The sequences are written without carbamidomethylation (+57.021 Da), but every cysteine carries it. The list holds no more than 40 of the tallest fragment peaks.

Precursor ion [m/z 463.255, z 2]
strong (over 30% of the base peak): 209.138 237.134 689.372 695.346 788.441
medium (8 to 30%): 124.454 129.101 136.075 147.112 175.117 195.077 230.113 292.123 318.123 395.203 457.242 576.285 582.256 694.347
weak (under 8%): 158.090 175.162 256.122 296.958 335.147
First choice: HVIQICR
Posterior probability: 98%
Other possibilities: -
Chemical formula: C39H68N14O10S | Matched intensity: 59% | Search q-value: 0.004 | Source protein: Enoyl-[acyl-carrier-protein] reductase, mitochondrial (W09H1.5, O45903) | Observed mass: 924.495 Da | Order not shown by the fragments: Q4-I5
Fragment annotation: {"y1": 175.117, "y2": 335.147, "y4": 576.285, "y5": 689.372, "y6": 788.441, "b2": 237.134, "y1-NH3": 158.090, "y2-NH3": 318.123, "a2": 209.138}

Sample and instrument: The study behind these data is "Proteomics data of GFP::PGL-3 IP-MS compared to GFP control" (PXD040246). This sample is of Caenorhabditis elegans origin. Experimental condition: material: embryos; treatment: heat stress (26 °C); extract: GFP-Trap immunoprecipitation. Protease for the digest: trypsin. The spectra come from Orbitrap Exploris 480, and fragmentation was by HCD.